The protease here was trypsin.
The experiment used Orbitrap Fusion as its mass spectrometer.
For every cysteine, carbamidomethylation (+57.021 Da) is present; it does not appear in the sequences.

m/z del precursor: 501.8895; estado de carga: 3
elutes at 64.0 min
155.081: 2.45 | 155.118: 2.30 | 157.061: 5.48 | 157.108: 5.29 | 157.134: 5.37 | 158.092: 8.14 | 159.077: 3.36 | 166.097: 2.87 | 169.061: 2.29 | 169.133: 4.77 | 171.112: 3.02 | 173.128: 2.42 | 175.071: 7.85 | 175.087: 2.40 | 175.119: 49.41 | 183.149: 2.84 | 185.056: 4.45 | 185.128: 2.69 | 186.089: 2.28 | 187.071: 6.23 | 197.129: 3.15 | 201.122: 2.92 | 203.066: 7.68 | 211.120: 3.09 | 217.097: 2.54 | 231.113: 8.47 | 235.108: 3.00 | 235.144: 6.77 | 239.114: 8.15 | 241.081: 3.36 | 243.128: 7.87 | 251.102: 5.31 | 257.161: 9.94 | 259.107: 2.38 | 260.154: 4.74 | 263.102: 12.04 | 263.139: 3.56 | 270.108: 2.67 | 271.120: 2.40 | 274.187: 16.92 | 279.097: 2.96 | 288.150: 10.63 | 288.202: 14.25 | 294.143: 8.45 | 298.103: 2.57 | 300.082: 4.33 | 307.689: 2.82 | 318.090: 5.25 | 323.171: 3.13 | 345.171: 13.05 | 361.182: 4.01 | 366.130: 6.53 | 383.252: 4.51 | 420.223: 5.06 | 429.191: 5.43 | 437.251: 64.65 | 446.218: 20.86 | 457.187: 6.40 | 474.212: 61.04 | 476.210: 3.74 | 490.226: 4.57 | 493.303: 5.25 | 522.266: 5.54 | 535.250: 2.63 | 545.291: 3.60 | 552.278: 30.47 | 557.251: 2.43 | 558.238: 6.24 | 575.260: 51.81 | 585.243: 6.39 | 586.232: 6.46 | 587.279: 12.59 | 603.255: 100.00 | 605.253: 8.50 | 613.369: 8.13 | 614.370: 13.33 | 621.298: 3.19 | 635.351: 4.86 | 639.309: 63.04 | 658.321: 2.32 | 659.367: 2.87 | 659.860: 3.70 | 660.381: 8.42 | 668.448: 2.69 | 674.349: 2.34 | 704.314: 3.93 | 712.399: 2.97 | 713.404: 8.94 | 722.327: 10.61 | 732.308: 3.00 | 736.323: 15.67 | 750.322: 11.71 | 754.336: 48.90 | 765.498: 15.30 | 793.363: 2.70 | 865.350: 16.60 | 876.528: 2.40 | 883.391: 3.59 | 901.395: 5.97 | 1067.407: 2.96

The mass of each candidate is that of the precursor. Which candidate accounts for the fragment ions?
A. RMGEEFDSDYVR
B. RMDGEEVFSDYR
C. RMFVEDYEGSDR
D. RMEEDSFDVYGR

The peptide is RMGEEFDSDYVR (A).

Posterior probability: 99%
Peaks accounted for:
b5: 603.26
y3: 437.25
y5: 639.31
b4: 474.21
a5: 575.26
y1: 175.12
y6: 754.34
y4: 552.28
a4: 446.22
y2: 274.19
b7: 865.35
y6-H2O: 736.32
b3: 345.17
int FD: 263.10
b6: 750.32
b2: 288.15
a6: 722.33
y2-NH3: 257.16
y1-NH3: 158.09
int DS-CO: 175.07
int DS: 203.07
int YV-CO: 235.14
int SDY: 366.13
b5-NH3: 586.23
b4-NH3: 457.19
b5-H2O: 585.24
int GE: 187.07
int DY-CO: 251.10
y1-H2O: 157.11
y3-NH3: 420.22
a2: 260.15
int DS-H2O: 185.06
y7-H2O: 883.39
int YV: 263.14
int GE-CO: 159.08
y5-H2O: 621.30
b6-H2O: 732.31
int FD-CO: 235.11
int DY: 279.10
b9: 1067.41
y4-NH3: 535.25
b2-NH3: 271.12
int GE-H2O: 169.06